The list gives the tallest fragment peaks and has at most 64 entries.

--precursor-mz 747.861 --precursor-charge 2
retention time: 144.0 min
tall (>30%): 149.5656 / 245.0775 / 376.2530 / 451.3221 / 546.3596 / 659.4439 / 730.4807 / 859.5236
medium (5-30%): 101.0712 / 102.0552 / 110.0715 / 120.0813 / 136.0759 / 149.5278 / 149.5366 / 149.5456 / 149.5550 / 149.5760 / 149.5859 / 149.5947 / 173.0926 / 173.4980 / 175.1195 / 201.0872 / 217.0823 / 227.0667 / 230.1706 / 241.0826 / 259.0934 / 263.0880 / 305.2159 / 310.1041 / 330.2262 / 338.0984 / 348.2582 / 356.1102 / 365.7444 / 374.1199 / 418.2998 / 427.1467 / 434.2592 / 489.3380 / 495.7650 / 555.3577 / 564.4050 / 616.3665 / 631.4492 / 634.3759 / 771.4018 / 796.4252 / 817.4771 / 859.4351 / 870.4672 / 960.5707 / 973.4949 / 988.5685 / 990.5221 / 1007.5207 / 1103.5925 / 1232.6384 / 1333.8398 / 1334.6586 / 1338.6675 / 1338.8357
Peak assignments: [(102.06, "immonium E"), (173.09, "AE-28 internal"), (201.09, "AE internal"), (241.08, "EE-18 internal"), (245.08, "y2-18"), (259.09, "EE internal"), (263.09, "y2"), (305.22, "whole tag"), (348.26, "a1"), (374.12, "y3-18"), (376.25, "b1"), (489.34, "b2"), (546.36, "b3"), (631.45, "a4"), (659.44, "b4"), (730.48, "b5"), (859.52, "b6"), (960.57, "a7"), (988.57, "b7"), (1103.59, "b8"), (1232.64, "b9")]
Best match: [+304.2071]-ALGLAEEDEED (very high)
Mods: a TMTpro tag on the N-terminus
Elemental formula: C56[13C]7H100N12[15N]2O27
Calculated mass: 1493.7058 Da
Cleavages seen: 9 of 10
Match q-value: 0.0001
Protein: Metaxin-1 (Mtx1, P47802)
Location: 307-317
Measured neutral mass: 1493.707 Da

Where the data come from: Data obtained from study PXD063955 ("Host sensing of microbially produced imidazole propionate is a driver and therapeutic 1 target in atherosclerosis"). The sample was obtained from Mus musculus. The proteins had been digested by trypsin. Spectra were acquired by HCD fragmentation; the instrument was Orbitrap Fusion.